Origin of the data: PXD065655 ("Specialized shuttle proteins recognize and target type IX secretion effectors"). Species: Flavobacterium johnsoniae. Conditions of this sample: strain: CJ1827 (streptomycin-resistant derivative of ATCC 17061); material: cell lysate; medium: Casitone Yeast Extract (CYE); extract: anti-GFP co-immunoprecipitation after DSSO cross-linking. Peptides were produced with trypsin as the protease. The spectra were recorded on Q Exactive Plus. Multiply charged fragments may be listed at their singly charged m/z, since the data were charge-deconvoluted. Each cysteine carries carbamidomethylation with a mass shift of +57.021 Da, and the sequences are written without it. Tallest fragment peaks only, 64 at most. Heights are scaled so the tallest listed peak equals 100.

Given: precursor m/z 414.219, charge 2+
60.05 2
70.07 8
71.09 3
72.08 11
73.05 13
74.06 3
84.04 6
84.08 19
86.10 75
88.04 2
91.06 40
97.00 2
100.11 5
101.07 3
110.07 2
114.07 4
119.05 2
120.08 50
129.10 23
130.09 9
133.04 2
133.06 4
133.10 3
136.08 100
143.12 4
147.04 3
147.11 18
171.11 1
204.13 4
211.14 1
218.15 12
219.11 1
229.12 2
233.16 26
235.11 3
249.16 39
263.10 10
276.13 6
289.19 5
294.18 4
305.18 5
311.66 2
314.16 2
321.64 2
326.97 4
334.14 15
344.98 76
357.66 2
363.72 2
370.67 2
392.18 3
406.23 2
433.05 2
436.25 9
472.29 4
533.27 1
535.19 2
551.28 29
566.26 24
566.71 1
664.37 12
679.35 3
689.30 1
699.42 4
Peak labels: y(1) (147.11), y(2) (218.15), y(3) (289.19), y(4) (436.25), y(5) (551.28), y(6) (664.37), b(3) (392.18), y(1)-H2O (129.10), y(1)-NH3 (130.09), y(5)-H2O (533.27), a(2) (249.16), internal FA (219.11), internal ID (229.12), internal DF-CO (235.11), internal DF (263.10), internal DFA (334.14), imm K-NH3 (84.08), imm L/I (86.10), imm D (88.04), imm F (120.08), imm Y (136.08)
Call: YIDFAAK
Chance of being right: 0.99
Molecular formula: C40H58N8O11
Theoretical neutral mass: 826.4225 Da
Cleavages seen: 6 of 6
Residues whose order the peaks leave open: none